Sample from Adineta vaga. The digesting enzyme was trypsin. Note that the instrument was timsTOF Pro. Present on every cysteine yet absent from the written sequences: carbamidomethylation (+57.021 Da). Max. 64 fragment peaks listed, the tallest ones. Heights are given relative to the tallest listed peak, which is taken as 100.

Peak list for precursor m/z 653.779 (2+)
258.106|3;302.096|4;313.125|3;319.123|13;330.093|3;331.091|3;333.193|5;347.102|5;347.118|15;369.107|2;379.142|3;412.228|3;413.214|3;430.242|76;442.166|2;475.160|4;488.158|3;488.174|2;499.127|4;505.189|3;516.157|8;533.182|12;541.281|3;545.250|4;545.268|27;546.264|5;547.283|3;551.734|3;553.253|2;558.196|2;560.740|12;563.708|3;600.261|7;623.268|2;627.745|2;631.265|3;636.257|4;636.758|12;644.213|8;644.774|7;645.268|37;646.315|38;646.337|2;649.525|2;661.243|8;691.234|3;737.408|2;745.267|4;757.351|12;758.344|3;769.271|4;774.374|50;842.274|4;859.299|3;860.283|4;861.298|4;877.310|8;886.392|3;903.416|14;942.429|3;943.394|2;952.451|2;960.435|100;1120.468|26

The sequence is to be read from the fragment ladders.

Precursor m/z 653.779, charge 2+, neutral mass 1305.543 Da.

Take water plus a proton (19.018) as the start and read the y series from the C-terminus:
y? 333.193: +314.175 = a gap, perhaps K + W
y? 430.242: +97.049 = P
y? 545.268: +115.026 = D
y? 646.315: +101.047 = T
y? 774.374: +128.059 = Q
y? 903.416: +129.042 = E
y? 960.435: +57.019 = G
y? 1120.468: +160.033 = C(+57.02)
Between the last y ion and the whole peptide (MH+): 186.08 = W

b series from the N-terminal end, starting value H+ (1.007):
b2 347.118: +346.111 = a gap, perhaps C(+57.02) + W
b? 533.182: +186.064 = a gap, perhaps W, or A + D, or E + G
b? 661.243: +128.061 = Q
b? 877.310: +216.067 = a gap, perhaps D + T, or E + S

These singly charged ions give only part of the sequence: WCGEQTDP{314.175}.

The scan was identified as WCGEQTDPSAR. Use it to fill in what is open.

- SAR: calculated 314.170, observed 314.175
Calculated mass 1305.541 Da; observed 1305.543 Da.

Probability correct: 99%
Assignments: 960.44 = y9, 430.24 = y4, 774.37 = y7, 646.32 = y6, 645.27 = parent-NH3 2+, 545.27 = y5, 1120.47 = y10, 347.12 = b2, 903.42 = y8, 319.12 = a2, 560.74 = y10 2+, 757.35 = y7-NH3, 533.18 = b4, 644.21 = b5-NH3, 661.24 = b5, 877.31 = b7, 644.77 = parent-H2O 2+, 347.10 = internal CGE, 333.19 = y3, 745.27 = b6-NH3, 860.28 = b7-NH3, 475.16 = internal CGEQ, 942.43 = y9-H2O, 551.73 = y10-H2O 2+, 859.30 = b7-H2O, 505.19 = a4, 413.21 = y4-NH3, 886.39 = y8-NH3, 412.23 = y4-H2O